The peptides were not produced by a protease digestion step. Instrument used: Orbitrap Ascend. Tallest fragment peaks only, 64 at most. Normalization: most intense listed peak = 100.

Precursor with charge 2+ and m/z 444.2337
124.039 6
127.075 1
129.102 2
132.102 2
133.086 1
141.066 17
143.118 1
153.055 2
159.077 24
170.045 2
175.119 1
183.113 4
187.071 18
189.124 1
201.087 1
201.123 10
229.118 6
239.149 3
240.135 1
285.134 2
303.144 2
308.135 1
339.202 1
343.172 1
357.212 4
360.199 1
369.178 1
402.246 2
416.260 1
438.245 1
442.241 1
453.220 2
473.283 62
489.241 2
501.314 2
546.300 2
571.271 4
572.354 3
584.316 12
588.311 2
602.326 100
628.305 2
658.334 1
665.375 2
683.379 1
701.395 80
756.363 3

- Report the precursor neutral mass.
  The expression (m/z − 1.00728) × 2 evaluates to 886.453 Da.

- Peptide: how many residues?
  A total of 9 residues.

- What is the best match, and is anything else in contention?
  GEVEGRAGL
Probability correct: 99%

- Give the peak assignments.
  132.102 y1; 159.077 a2; 187.071 b2; 189.124 y2; 201.123 internal-EV-CO; 229.118 internal-EV; 343.172 internal-EGR; 416.260 y4; 442.241 internal-VEGR; 473.283 y5; 584.316 y6-H2O; 602.326 y6; 628.305 b6; 683.379 y7-H2O; 701.395 y7; 756.363 b8

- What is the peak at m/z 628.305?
  m/z 628.305, ion b6, the first 6 residues (GEVEGR), charge 1+.